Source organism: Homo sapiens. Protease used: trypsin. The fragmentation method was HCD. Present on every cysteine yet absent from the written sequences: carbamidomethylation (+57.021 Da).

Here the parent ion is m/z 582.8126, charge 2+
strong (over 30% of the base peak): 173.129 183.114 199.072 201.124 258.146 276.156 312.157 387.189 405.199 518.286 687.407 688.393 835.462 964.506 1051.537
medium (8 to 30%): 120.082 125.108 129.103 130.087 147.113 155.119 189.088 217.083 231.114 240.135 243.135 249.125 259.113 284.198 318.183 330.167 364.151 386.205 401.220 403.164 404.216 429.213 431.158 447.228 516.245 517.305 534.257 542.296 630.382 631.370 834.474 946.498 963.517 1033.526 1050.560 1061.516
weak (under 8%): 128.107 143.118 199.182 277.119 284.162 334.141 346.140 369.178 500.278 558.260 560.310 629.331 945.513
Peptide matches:
- LSEFGLIQ[+0.9840]EK	firm, 99%
PTMs: deamidation on Q8
Protein: Complex I assembly factor ACAD9, mitochondrial (ACAD9, Q9H845)
Residues: 336-345
Peak assignments: 120.082 immonium F, 129.103 y1-H2O, 130.087 y1-NH3, 147.113 y1, 173.129 a2, 183.114 b2-H2O, 189.088 SE-CO internal, 199.072 SE-H2O internal, 201.124 b2, 217.083 SE internal, 243.135 IQ[+0.9840] internal, 249.125 EF-CO internal, 258.146 y2-H2O, 276.156 y2, 277.119 EF internal, 284.198 GLI internal, 312.157 b3-H2O, 318.183 FGL internal, 330.167 b3, 334.141 EFG internal, 346.140 SEF-H2O internal, 364.151 SEF internal, 387.189 y3-H2O, 405.199 y3, 447.228 EFGL internal, 500.278 y4-H2O, 516.245 b5-H2O, 518.286 y4, 534.257 b5, 629.331 b6-H2O, 631.370 y5, 688.393 y6, 835.462 y7, 946.498 y8-H2O, 964.506 y8, 1033.526 y9-H2O, 1051.537 y9